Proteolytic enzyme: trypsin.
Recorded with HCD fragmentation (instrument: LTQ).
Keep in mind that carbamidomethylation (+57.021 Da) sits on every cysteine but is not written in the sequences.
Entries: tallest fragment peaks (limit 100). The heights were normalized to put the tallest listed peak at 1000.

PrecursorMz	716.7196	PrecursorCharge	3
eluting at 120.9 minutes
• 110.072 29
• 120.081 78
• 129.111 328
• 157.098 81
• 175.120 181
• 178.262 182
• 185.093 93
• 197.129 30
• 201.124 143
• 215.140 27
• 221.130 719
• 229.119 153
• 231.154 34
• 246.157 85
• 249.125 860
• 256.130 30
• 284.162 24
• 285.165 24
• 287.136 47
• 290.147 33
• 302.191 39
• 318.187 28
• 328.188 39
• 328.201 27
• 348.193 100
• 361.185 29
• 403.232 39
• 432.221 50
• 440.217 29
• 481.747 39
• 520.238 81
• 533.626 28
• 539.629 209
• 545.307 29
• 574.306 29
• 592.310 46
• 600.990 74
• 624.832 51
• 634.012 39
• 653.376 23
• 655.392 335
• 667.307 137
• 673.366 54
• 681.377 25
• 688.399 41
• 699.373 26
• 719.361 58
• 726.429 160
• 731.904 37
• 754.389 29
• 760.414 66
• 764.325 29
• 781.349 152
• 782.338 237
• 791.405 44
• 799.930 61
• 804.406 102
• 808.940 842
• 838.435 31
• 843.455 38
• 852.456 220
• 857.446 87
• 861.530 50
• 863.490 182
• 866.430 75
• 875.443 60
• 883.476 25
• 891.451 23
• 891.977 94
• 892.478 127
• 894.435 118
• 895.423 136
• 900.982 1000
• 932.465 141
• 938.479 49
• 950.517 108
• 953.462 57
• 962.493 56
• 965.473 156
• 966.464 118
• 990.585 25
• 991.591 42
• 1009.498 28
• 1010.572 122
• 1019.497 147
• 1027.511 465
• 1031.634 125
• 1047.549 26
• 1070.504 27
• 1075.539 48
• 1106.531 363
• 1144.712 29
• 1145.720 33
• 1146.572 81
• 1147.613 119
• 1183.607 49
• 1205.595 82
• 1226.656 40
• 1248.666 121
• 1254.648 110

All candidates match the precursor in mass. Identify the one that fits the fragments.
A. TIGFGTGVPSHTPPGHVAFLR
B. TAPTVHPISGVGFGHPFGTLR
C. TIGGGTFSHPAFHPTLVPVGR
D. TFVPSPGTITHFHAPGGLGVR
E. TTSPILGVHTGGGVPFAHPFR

D. Tally of matched b and y ions: 3 for A, 1 for B, 2 for C, 18 for D and 1 for E.

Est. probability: 0.99
Annotated peaks: 110.072 immonium H; 120.081 immonium F; 157.098 int. GV; 175.120 y1; 185.093 int. PS; 197.129 int. VP; 215.140 int. TI; 221.130 a2; 249.125 b2; 256.130 int. PGT; 284.162 int. VPS; 328.201 y7 2+; 348.193 b3; 440.217 int. PSPGT; 574.306 y11 2+; 600.990 y18 3+; 624.832 y12 2+; 634.012 y19 3+; 655.392 y7; 681.377 y13 2+; 726.429 y8; 731.904 y14 2+; 760.414 y15 2+; 799.930 y16-H2O 2+; 808.940 y16 2+; 843.455 y17-H2O 2+; 852.456 y17 2+; 863.490 y9; 891.977 y18-H2O 2+; 892.478 y18-NH3 2+; 900.982 y18 2+; 950.517 y19 2+; 1147.613 y11; 1248.666 y12
Likely also present: DIVSSGAMQIADAR (2+), giving 229.119 b2; 246.157 y2; 328.188 b3; 361.185 y3; 432.221 y4; 545.307 y5; 673.366 y6; 804.406 y7; 875.443 y8; 932.465 y9; 1019.497 y10; 1106.531 y11; 1205.595 y12